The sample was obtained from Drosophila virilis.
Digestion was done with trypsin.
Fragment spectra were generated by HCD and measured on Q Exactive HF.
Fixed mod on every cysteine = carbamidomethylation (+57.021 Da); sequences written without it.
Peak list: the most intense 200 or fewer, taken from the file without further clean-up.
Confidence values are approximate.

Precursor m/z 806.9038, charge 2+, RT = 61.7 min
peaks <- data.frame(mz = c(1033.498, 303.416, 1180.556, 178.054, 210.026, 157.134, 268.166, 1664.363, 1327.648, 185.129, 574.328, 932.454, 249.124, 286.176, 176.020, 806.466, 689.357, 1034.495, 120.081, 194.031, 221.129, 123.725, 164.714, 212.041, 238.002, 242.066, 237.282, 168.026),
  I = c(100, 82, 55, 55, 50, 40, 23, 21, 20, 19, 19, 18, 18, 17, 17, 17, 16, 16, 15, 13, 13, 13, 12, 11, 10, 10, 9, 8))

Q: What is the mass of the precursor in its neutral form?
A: M = (m/z − 1.00728) × 2 = 1611.793 Da.

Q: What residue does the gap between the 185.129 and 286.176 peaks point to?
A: Delta = 101.047; match: threonine (T) (residue mass 101.048).

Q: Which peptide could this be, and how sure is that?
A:
* AITFFTQDDTANLR [99%]

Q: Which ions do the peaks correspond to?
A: {"574.328": "y(5)", "689.357": "y(6)", "932.454": "y(8)", "1033.498": "y(9)", "1180.556": "y(10)", "1327.648": "y(11)", "185.129": "b(2)", "286.176": "b(3)", "268.166": "b(3)-H2O", "157.134": "a(2)", "221.129": "int(TF-CO)", "249.124": "int(TF)", "120.081": "immonium F", "1034.495": "y(9) 13C"}

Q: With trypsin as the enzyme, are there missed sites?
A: No site was missed.

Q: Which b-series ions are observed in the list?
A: b2 and b3.

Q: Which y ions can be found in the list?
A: y5, y6, y8, y9, y10 and y11.

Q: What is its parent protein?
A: Probable ATP-dependent RNA helicase DDX52 (Dvir\GJ13954, B4LIG4), residues 472 to 485.